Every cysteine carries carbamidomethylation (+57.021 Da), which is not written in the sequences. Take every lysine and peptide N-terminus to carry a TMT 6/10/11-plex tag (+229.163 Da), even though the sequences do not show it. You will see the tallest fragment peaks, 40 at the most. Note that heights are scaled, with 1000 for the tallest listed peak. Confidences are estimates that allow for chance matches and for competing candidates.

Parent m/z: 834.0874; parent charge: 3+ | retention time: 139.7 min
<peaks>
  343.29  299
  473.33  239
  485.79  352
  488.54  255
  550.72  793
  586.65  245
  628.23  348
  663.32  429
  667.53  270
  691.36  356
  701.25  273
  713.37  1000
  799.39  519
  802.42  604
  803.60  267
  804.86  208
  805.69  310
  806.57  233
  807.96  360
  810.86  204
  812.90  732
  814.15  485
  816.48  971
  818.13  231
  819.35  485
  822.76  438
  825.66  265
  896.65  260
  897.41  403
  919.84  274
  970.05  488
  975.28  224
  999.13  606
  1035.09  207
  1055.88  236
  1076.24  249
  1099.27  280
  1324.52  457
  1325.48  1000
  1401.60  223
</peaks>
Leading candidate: FGNDGLHEPLDWAQEEGK (fairly high)
Calculated monoisotopic mass: 2499.2436 Da
Mass error: -1.3 ppm
Bonds covered: 8 of 17
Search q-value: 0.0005
Neutral mass: 2499.240 Da
Residues the ladder does not order: F1-D4, G5-H7, P9-D11, E16-K18
Assignments: 691.36 [y4]; 819.35 [y5]; 1076.24 [y7]; 1401.60 [y10]; 701.25 [y10 2+]; 919.84 [y14 2+]; 663.32 [b4]; 485.79 [b7 2+]; 1099.27 [b8]; 805.69 [b12 2+]; 970.05 [b15 2+]; 896.65 [b14-H2O 2+]; 550.72 [b8 2+ or y12-H2O 3+]; 825.66 [y12-H2O 2+ or y12-NH3 2+]

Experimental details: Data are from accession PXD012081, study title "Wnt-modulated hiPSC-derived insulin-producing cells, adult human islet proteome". Sample source (organism): Homo sapiens. Recorded for this sample: run type: fraction series; material: hiPSC-derived pancreatic endocrine cells and adult pancreatic islets (mixed in TMT pool); extract: basic pH reversed-phase peptide fraction. Peptides were generated by digestion with trypsin. MS2 spectra: CID, acquired on Orbitrap Fusion. Low-resolution MS/MS; allow 0.5 m/z on fragment masses.